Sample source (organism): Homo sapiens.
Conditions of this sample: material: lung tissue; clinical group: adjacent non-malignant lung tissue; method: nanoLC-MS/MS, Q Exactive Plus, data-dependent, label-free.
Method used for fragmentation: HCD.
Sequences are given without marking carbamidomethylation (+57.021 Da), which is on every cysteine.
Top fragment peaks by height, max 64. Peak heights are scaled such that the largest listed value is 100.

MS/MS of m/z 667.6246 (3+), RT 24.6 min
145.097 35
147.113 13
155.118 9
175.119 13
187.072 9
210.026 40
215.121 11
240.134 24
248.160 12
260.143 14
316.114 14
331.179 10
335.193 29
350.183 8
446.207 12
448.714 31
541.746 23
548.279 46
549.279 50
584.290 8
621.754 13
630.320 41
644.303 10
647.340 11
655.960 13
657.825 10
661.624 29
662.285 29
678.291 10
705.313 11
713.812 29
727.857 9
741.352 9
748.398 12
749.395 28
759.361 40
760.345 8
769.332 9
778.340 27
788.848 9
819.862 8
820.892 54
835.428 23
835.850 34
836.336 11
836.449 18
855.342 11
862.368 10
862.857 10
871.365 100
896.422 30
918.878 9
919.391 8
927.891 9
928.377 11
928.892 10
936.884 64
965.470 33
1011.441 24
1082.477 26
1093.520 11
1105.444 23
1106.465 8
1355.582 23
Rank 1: KMADEAGSEADHEGTHSTK
Confidence: very high, 99%
Mods: none
Precursor mass error: -1.1 ppm
Intensity explained: 56%
Bonds covered: 14 of 18
From protein: Fibrinogen alpha chain (FGA, P02671)
Organism: Homo sapiens
Observed mass: 1999.852 Da
Order not shown by the fragments: G7-E9, G14-H16
Fragment matches: y_1 at 147.113 | int AD at 187.072 | y_2 at 248.160 | b_2 at 260.143 | int ADE at 316.114 | b_3 at 331.179 | y_3 at 335.193 | b_4 at 446.207 | y_8 2+ at 448.714 | y_10 2+ at 541.746 | b_12 2+ at 621.754 | y_6 at 630.320 | prec-H2O 3+ at 661.624 | y_13 2+ at 678.291 | y_14 2+ at 713.812 | y_7-H2O at 741.352 | y_7 at 759.361 | y_15-H2O 2+ at 769.332 | y_15 2+ at 778.340 | y_16 2+ at 835.850 | y_17-H2O 2+ at 862.368 | y_17-NH3 2+ at 862.857 | y_17 2+ at 871.365 | y_8 at 896.422 | b_18-H2O 2+ at 918.878 | b_9 at 919.391 | b_18 2+ at 927.891 | y_18-NH3 2+ at 928.377 | y_18 2+ at 936.884 | y_9 at 1011.441 | y_10 at 1082.477 | b_11 at 1105.444 | y_13 at 1355.582